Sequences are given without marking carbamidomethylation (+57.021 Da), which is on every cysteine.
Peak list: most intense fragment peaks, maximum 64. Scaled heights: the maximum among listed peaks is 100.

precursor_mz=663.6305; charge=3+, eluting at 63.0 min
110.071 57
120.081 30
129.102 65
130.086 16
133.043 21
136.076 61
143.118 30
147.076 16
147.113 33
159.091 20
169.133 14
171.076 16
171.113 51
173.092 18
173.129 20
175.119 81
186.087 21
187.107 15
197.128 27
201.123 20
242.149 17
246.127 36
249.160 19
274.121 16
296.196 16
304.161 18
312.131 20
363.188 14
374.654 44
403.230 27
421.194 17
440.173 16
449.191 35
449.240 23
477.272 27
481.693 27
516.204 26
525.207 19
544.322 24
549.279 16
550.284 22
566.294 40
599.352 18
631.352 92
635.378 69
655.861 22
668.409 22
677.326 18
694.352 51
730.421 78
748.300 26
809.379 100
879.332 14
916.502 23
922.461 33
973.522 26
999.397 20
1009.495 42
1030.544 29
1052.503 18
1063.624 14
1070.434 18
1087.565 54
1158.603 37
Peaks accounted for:
immonium H 110.071
immonium Y 136.076
a2 147.076
y1 175.119
y2 304.161
b3 312.131
b7++ 374.654
y3 403.230
a4 421.194
b8++ 440.173
b4 449.191
b9-H2O++ 481.693
b10-H2O++ 525.207
y4 566.294
y5-NH3 677.326
y5 694.352
b7 748.300
y6 809.379
b8 879.332
y7 922.461
y8 1009.495
Assignment: SSHHPSDMTSLDQYVER
Posterior probability: 0.99
Molecular formula: C82H125N25O31S
Theoretical neutral mass: 1987.8694 Da
Specificity: one end was not made by the enzyme
Residues the ladder does not order: S1-H3, P5-D7

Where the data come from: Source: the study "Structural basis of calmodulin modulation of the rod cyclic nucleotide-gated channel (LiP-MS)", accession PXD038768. Material from Bos taurus was analysed. Rod outer segments in LiP buffer, calmodulin titration, 5 min proteinase K or water, boiled, deoxycholate, TCEP/iodoacetamide, trypsin/Lys-C, C18 cleanup; Easy-nLC 1200 C18 120 min gradient, Orbitrap Exploris 480, 41-window DIA; pooled DDA for library. Experimental condition: material: rod outer segment membranes. The protease here was trypsin. Spectra were recorded on Orbitrap Exploris 480 using HCD fragmentation.